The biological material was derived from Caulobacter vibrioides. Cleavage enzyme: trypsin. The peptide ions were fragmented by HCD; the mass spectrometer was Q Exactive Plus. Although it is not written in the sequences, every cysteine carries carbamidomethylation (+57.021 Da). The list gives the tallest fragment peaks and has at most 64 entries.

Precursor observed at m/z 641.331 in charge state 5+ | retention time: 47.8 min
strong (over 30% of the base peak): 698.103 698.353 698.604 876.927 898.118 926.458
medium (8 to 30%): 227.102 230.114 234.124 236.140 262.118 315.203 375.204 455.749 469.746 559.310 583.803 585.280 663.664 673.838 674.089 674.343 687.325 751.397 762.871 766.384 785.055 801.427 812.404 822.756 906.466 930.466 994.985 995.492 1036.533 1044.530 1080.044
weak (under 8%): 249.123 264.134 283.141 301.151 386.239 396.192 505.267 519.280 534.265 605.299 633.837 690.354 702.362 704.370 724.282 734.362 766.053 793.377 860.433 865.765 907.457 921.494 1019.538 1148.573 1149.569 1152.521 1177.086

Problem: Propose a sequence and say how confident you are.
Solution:
* GTAIAPPELGHAVHVEVGGLQPNRDYWYR - 98%

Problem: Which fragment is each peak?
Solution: b3+ 230.11, PELGH internal 534.27, y8++ 585.28, y16+++ 663.66, y4+ 687.33, y11++ 734.36, y12++ 762.87, y19+++ 766.05, y19+++ M+1 766.38, y20+++ 785.06, y13++ 812.40, y21+++ 822.76, y22+++ 865.77, y14++ 876.93, y23+++ 898.12, y15++ 926.46, y24+++ 930.47, y16++ 994.99, y16++ M+1 995.49, y18++ 1080.04, y19++ 1148.57, y8-NH3+ 1152.52, y20++ 1177.09

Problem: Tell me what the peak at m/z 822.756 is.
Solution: The peak at m/z 822.756 is assigned to y21+++, which represents the last 21 residues (LGHAVHVEVGGLQPNRDYWYR), charge 3+.

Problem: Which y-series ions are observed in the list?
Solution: y4, y8, y11, y12, y13, y14, y15, y16, y18, y19, y20, y21, y22, y23 and y24.